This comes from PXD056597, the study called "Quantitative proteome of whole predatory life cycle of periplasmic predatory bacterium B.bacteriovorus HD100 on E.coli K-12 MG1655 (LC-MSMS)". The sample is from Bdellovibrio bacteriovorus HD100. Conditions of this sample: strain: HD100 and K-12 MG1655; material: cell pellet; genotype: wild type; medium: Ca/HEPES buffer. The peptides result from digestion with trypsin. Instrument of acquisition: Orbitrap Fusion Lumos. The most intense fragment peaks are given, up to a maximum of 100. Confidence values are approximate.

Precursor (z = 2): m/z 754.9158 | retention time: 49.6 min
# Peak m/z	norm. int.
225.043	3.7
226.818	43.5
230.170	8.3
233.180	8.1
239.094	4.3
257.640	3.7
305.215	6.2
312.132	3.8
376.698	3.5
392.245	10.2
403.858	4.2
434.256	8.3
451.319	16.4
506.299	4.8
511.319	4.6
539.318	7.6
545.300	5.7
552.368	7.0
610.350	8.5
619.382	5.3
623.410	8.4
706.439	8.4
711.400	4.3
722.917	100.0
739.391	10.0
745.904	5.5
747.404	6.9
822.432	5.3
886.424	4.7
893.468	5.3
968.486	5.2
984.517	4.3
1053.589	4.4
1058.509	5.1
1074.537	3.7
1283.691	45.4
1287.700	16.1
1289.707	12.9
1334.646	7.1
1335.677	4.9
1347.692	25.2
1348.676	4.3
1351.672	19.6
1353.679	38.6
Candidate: [+304.2071]-SFAEM[+15.9949]ATK[+304.2071]
Est. probability: 99%
Could also be: nothing close
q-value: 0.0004
Source protein: Aminopeptidase (B9G79_06505, A0A1Z3N6X9)
Position in protein: 211-218
Organism: Bdellovibrio bacteriovorus
Measured neutral mass: 1507.817 Da
Order not fixed by the main ion series: none
Peak annotations: precursor-CH4SO(2+) (722.917), y1 (451.319), b1 (392.245), b4 (739.391), b3 (610.350), y3 (623.410), y4-CH4SO (706.439), b2 (539.318), y2 (552.368), tag ion (305.215), precursor-H2O(2+) (745.904), b5-CH4SO (822.432), b6-CH4SO (893.468), b7 (1058.509), b5 (886.424), a2 (511.319), y7-CH4SO (1053.589), a4 (711.400)